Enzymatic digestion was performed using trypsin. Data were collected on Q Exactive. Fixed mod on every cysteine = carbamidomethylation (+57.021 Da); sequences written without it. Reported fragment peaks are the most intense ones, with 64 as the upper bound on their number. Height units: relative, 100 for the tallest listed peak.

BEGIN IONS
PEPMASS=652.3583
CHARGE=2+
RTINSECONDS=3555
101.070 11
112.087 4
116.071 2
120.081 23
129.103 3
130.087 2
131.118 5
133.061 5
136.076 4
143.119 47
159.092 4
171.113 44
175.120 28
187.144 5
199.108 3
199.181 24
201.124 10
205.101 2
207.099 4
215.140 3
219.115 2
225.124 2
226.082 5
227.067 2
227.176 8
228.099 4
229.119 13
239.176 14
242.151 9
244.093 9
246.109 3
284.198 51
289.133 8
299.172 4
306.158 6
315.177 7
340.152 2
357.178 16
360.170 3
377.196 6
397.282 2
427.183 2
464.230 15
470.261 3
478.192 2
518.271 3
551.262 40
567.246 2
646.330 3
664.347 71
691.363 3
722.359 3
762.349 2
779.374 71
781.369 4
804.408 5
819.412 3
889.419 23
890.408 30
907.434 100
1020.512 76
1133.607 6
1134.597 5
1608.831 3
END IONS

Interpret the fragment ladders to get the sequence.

Precursor m/z 652.3583, charge 2+, neutral mass 1302.702 Da.

y ladder as read from the C-terminus, with water plus a proton (19.018) as the base:
y1 175.120: +156.102 = R
y2 306.158: +131.038 = M
y3 377.196: +71.038 = A
y4 464.230: +87.034 = S
y5 551.262: +87.032 = S
y6 664.347: +113.085 = L/I
y7 779.374: +115.027 = D
y8 907.434: +128.060 = Q
y9 1020.512: +113.078 = L/I
y10 1133.607: +113.095 = L/I
The whole peptide (MH+) lies 170.10 above the last y ion, matching a gap, perhaps A + V, or G + L/I

Starting from a proton (1.007), the b series reads from the N-terminus:
b2 171.113: +170.106 = a gap, perhaps A + V, or G + L/I
b3 284.198: +113.085 = L/I
b4 397.282: +113.084 = L/I

Together the steps give <170.106>LLQDLSSAMR, with each open stretch written as its mass. L = Leu or Ile.

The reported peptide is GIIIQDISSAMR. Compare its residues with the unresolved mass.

GI accounts for the 170.106 gap (calc. 170.106).
Peptide mass: 1302.697 Da (calculated).

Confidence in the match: 99%
Fragment matches: y1+ (175.120), y2+ (306.158), y3+ (377.196), y4+ (464.230), y5+ (551.262), y6+ (664.347), y7+ (779.374), y8+ (907.434), y9+ (1020.512), y10+ (1133.607), b2+ (171.113), b3+ (284.198), b4+ (397.282), y2-NH3+ (289.133), y3-NH3+ (360.170), y6-H2O+ (646.330), y7-NH3+ (762.349), y8-H2O+ (889.419), y8-NH3+ (890.408), a2+ (143.119), int. II-CO (199.181), int. IS (201.124), int. II (227.176), int. SSA-H2O (228.099), int. DI (229.119), int. IQ (242.151), int. QD (244.093), int. SSA (246.109), int. IQD (357.178), int. IIQD (470.261), imm. Q (101.070), imm. R-NH3 (112.087)